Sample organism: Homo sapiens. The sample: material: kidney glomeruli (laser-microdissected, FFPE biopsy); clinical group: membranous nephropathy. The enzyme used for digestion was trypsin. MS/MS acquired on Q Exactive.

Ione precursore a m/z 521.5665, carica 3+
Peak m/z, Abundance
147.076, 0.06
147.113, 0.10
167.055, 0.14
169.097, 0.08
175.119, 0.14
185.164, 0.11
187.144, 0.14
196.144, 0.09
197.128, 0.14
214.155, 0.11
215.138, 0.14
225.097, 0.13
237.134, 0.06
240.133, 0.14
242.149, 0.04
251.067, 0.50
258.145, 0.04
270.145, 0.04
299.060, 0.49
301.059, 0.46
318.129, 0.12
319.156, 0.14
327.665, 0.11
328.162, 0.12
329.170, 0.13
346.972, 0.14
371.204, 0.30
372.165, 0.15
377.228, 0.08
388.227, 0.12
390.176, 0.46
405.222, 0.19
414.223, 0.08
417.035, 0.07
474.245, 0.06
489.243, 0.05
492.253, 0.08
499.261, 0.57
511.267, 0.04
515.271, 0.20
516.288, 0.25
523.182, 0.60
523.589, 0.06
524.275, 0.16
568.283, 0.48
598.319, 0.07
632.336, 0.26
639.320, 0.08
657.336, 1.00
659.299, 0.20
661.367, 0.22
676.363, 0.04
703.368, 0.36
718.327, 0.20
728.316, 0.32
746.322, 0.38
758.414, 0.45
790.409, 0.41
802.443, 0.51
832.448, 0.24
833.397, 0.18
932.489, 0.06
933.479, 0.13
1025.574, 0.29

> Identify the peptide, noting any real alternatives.
RVDQC[Carbamidomethyl]SC[Carbamidomethyl]PAVHSF - almost certain, 99%

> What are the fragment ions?
329.170 y6++ | 371.204 b3+ | 372.165 y3-H2O+ | 390.176 y3+ | 405.222 internal PAVH | 489.243 y4+ | 492.253 internal PAVHS | 499.261 b4+ | 639.320 y6-H2O+ | 657.336 y6+ | 659.299 b5+ | 718.327 a6+ | 728.316 b6-H2O+ | 746.322 b6+